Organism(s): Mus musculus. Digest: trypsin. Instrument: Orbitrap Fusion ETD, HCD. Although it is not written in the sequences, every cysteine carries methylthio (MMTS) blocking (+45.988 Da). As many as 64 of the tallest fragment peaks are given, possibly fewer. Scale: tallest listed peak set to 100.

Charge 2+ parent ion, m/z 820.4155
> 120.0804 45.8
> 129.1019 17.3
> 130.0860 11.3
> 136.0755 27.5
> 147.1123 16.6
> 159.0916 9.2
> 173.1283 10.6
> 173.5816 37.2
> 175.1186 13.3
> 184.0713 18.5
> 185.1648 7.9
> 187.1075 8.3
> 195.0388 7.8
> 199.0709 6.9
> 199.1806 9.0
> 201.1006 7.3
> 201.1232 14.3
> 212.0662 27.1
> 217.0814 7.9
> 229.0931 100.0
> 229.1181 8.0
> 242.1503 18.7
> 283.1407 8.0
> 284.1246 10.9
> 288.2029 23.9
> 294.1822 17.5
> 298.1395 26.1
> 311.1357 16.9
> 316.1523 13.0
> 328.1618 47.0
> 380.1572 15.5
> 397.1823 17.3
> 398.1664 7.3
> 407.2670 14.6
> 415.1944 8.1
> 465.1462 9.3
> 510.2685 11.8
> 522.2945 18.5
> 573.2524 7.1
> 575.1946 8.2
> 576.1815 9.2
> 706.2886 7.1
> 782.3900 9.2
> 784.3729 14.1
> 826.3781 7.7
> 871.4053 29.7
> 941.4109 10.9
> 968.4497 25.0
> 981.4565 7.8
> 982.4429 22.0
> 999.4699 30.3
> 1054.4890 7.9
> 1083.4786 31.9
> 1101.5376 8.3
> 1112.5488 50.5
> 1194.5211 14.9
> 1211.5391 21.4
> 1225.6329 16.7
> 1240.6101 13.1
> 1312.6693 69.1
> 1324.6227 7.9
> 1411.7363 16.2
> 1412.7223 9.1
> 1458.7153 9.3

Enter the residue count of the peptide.
14 residues long.

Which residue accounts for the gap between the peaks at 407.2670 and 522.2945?
That is a gap of 115.0275, so it matches aspartate (D) (residue mass 115.0269).

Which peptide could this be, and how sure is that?
NNVSLLQSCIDLFK - very strong

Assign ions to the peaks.
imm. F 120.0804, y1-H2O 129.1019, y1-NH3 130.0860, y1 147.1123, internal SL-CO 173.1283, internal VS 187.1075, a2 201.1006, internal SL 201.1232, b2-NH3 212.0662, b2 229.0931, internal ID 229.1181, internal LQ 242.1503, y2 294.1822, b3-NH3 311.1357, b3 328.1618, b4-H2O 397.1823, b4-NH3 398.1664, y3 407.2670, b4 415.1944, internal SCID 465.1462, b5-H2O 510.2685, y4 522.2945, y6 784.3729, y7 871.4053, y8-H2O 981.4565, y8-NH3 982.4429, y8 999.4699, y9 1112.5488, y10 1225.6329, y11 1312.6693, y12 1411.7363